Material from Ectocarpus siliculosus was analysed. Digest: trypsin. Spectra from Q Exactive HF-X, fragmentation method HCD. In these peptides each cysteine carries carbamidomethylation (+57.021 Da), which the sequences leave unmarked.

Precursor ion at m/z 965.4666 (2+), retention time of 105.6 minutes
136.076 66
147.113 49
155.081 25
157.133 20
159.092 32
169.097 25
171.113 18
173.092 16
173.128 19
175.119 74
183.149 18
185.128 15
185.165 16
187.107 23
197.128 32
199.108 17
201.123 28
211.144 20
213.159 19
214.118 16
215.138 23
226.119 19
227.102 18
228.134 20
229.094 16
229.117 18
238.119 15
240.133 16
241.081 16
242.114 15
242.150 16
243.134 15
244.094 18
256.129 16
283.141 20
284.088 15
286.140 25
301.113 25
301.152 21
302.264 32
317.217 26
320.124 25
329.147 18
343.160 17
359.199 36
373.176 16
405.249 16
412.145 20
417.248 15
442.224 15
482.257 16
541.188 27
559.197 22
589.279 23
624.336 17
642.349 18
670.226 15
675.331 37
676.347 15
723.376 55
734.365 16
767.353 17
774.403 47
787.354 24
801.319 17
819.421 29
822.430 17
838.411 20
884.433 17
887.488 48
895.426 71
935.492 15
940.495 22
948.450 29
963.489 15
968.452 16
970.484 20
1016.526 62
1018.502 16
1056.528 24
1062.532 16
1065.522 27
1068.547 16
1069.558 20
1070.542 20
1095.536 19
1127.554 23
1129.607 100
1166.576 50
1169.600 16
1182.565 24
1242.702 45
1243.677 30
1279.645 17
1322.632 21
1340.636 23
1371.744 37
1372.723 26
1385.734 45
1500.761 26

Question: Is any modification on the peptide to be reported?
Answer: No modifications to list.

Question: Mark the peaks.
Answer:
175.119  y1
284.088  b3-H2O
301.113  int GDQ
412.145  b4-H2O
417.248  y3
541.188  b5-H2O
559.197  b5
670.226  b6-H2O
675.331  y5
774.403  y6
801.319  b7
887.488  y7
1016.526  y8
1129.607  y9
1242.702  y10
1371.744  y11
1500.761  y12

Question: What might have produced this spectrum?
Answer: EGDQEEILEIVEELER
Conf.: 0.99
Close rivals: none

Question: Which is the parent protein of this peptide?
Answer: PAP fibrillin (Esi_0133_0022, D7FJD3), residues 102 to 117.

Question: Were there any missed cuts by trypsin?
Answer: It has none.

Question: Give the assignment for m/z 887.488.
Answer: The ion y7 accounts for m/z 887.488: the last 7 residues (IVEELER), charge 1+.